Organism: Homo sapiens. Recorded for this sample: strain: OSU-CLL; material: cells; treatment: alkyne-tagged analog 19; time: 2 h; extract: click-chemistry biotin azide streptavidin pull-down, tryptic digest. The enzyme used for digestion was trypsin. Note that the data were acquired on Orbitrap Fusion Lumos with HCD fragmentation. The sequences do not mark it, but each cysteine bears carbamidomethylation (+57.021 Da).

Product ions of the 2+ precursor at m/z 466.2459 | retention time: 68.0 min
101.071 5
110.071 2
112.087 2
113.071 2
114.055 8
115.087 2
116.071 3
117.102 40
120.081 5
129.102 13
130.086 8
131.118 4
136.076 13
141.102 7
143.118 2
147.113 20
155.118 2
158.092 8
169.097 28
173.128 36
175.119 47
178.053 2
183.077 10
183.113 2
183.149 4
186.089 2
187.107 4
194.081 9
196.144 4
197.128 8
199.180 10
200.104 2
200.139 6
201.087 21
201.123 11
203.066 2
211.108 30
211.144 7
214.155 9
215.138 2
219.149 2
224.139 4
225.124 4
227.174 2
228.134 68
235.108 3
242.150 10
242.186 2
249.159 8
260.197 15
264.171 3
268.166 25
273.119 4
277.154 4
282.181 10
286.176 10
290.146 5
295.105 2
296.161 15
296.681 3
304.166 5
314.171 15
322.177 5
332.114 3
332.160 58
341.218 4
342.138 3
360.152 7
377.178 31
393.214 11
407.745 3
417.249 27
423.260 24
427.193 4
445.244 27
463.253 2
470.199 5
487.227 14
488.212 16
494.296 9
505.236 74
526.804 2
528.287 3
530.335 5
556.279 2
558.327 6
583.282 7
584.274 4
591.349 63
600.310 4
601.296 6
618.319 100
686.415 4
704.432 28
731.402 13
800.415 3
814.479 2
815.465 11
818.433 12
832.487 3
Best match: [+42.0106]-ASLLQSDR - very strong
Molecular formula: C38H66N12O15
Precursor mass error: +0.2 ppm
Explained intensity: 35%
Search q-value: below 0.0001
Protein match: Dynactin subunit 4 (DCTN4, Q9UJW0)
Location: 2-9
Species: Homo sapiens
Observed mass: 930.477 Da
Order taken from the database: none
Identified fragments: imm. Q = 101.071 | imm. R-NH3 = 112.087 | b(1) = 114.055 | y(1)-NH3 = 158.092 | y(1) = 175.119 | b(2)-H2O = 183.077 | b(2) = 201.087 | y(2)-NH3 = 273.119 | a(3) = 286.176 | y(2) = 290.146 | b(3)-H2O = 296.161 | b(3) = 314.171 | y(3)-NH3 = 360.152 | y(3) = 377.178 | y(4)-H2O = 487.227 | y(4)-NH3 = 488.212 | y(4) = 505.236 | y(5)-H2O = 600.310 | y(5)-NH3 = 601.296 | y(5) = 618.319 | y(6) = 731.402 | y(7) = 818.433